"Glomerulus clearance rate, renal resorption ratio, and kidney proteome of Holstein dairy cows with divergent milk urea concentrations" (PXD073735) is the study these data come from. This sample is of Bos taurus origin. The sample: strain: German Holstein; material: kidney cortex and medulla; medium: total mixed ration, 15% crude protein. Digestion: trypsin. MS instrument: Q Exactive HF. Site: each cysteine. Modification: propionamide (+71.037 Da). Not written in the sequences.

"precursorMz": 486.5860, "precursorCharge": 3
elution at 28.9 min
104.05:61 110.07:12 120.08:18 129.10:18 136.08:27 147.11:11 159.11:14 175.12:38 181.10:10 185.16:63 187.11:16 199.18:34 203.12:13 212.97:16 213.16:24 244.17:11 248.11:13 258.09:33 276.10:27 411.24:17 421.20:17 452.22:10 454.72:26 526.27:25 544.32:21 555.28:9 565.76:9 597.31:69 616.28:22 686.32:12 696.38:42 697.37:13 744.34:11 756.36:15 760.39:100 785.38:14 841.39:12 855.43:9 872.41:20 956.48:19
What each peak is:
mz,ion
175.12,y1
756.36,y6
855.43,y7
956.48,y8
565.76,y9(2+)
199.18,a2
110.07,imm(H)
Proposed peptide: IITCTVEHDSIR, very likely
Theoretical neutral mass: 1456.7344 Da
Error: +1.2 ppm
Intensity explained: 14%
Peptide ends: one end was not made by the enzyme
Order taken from the database: I1-T3, E7-I11